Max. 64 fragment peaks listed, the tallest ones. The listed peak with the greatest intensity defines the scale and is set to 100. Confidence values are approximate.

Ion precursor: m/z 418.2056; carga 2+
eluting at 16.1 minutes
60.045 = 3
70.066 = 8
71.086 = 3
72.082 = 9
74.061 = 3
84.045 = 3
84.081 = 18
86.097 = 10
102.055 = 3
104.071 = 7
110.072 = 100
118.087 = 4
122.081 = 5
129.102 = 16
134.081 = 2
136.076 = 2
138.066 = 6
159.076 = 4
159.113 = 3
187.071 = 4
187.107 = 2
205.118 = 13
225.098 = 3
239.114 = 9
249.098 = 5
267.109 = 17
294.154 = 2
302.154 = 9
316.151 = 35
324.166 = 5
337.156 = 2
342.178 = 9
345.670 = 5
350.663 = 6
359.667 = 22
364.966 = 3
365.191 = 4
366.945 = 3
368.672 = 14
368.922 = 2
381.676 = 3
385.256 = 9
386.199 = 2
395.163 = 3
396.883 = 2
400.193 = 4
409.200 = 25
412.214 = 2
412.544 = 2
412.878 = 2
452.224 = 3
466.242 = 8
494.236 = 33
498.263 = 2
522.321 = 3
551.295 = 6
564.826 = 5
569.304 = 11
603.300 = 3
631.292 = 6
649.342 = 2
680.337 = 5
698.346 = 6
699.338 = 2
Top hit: HEAGVHSV
Probability: 99%
Other possibilities: nothing close
Modifications: none
Molecular formula: C35H54N12O12
Calculated monoisotopic mass: 834.3984 Da
Intensity explained: 68%
Cleavages seen: 7 of 7
Species: Homo sapiens
Neutral mass: 834.397 Da
Order taken from the database: none
Marked peaks: 60.045 Imm-S, 72.082 Imm-V, 84.045 Imm-E-H2O, 102.055 Imm-E, 110.072 Imm-H, 118.087 y1+, 187.107 y2-H2O+, 205.118 y2+, 225.098 int. HS, 239.114 a2+, 249.098 b2-H2O+, 267.109 b2+, 294.154 int. GVH, 316.151 b6++, 324.166 y3-H2O+, 342.178 y3+, 350.663 b7-H2O++, 359.667 b7++, 365.191 int. AGVH, 395.163 b4+, 409.200 p-H2O++, 466.242 a5+, 494.236 b5+, 498.263 y5+, 551.295 y6-H2O+, 569.304 y6+, 603.300 a6+, 631.292 b6+, 680.337 y7-H2O+, 698.346 y7+

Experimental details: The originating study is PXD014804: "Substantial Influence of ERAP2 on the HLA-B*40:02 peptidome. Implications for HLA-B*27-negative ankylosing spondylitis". The biological material was derived from Homo sapiens. HLA class I peptides immunopurified from 1x10^9 cells with W6/32 antibody, eluted with 1% TFA, 5 kDa filtered; Reprosil C18-Aqua capillary column, 180 min 7-40% acetonitrile gradient, Q Exactive Plus data-dependent MS/MS. Experimental condition: strain: HMy2.C1R transfected with HLA-B*40:02; material: B lymphoblastoid cells; extract: HLA class I-bound peptides (W6/32 immunoaffinity, acid elution). Prep note: protease digestion skipped. The technique used to fragment the peptides was HCD.